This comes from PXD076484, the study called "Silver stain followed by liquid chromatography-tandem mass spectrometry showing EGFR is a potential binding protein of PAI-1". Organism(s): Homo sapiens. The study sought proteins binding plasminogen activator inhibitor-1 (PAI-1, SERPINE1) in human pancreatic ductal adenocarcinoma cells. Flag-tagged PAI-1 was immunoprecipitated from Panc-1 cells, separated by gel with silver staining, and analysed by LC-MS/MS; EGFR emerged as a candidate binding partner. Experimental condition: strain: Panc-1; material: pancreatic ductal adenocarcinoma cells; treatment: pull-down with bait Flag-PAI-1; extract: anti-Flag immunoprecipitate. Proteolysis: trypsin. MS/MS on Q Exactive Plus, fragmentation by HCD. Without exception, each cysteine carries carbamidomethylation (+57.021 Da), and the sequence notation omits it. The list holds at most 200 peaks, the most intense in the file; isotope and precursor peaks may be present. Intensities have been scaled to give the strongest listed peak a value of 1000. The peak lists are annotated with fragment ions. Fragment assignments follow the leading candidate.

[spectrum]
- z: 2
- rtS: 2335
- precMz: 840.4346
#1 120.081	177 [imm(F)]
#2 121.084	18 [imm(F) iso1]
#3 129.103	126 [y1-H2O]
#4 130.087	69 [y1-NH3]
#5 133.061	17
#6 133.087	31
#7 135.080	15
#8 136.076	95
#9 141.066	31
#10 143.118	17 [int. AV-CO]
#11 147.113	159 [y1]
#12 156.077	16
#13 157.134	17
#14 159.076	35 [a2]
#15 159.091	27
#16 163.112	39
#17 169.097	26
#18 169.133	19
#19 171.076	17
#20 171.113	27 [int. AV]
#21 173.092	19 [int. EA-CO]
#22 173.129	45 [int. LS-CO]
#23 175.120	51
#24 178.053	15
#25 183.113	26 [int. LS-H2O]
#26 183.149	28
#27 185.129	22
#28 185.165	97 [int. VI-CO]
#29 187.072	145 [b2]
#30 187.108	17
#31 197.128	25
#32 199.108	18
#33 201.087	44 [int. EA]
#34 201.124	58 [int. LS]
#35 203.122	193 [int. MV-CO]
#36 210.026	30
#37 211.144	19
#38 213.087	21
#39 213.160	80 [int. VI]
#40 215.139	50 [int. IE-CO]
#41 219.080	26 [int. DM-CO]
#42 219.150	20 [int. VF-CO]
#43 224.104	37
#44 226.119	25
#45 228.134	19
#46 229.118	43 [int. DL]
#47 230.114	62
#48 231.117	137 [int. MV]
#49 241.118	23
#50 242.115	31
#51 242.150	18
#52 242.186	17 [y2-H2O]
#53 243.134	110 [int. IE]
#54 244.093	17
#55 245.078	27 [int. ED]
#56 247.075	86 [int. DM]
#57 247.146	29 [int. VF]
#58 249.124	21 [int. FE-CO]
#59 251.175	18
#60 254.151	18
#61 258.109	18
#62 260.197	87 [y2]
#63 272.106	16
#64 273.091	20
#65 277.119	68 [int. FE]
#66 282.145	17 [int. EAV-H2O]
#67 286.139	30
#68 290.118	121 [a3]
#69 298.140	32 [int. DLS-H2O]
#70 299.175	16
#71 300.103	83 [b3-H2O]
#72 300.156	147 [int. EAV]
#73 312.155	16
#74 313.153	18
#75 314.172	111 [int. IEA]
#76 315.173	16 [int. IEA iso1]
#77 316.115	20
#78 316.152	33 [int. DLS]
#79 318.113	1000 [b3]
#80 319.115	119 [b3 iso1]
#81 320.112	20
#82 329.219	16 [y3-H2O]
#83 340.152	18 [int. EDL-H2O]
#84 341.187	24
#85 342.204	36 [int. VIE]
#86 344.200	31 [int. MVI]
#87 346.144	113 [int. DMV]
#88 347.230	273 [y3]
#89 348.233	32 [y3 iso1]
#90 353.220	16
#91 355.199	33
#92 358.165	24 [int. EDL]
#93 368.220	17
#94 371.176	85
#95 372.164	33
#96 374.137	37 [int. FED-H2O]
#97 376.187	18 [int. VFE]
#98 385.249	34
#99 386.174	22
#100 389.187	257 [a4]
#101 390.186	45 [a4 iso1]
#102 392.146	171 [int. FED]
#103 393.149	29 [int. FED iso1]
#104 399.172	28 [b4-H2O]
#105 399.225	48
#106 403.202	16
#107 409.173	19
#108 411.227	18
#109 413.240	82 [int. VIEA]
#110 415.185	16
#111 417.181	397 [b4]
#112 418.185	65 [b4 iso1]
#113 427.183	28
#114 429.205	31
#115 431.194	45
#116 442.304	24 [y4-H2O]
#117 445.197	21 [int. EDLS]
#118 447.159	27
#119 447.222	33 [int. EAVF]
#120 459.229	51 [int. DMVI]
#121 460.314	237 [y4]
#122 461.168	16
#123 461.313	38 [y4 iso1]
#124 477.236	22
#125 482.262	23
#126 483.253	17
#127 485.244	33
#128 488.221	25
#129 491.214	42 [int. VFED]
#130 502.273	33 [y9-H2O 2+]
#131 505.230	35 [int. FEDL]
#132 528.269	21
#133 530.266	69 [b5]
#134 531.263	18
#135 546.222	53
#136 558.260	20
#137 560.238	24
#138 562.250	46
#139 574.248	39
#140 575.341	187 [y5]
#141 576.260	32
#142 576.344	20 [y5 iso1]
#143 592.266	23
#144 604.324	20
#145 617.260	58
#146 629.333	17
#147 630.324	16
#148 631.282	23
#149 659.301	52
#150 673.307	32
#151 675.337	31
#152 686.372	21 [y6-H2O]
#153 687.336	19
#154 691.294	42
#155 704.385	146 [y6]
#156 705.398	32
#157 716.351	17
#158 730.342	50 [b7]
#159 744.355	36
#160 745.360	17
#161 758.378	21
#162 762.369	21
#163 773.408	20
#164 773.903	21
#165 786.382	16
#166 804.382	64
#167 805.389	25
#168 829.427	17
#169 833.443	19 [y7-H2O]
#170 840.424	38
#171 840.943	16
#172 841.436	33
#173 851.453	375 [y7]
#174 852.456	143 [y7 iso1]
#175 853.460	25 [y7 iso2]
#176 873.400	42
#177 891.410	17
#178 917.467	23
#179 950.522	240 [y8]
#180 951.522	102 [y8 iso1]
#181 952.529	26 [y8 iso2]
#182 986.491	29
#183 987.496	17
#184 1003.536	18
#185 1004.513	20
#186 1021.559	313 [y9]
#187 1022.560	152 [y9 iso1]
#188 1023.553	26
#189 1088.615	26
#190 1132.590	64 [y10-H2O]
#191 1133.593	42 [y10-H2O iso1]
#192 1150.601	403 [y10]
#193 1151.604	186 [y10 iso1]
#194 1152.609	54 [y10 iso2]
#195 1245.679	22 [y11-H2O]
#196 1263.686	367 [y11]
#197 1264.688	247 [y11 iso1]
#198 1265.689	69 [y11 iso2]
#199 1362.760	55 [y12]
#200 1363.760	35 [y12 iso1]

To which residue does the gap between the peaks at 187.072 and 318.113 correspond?
With a residue mass of 131.040, methionine (M) matches the gap of 131.041.

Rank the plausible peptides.
ADMVIEAVFEDLSLK (99%)

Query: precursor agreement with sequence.
The expected m/z is 840.4317, making the error +3.5 ppm.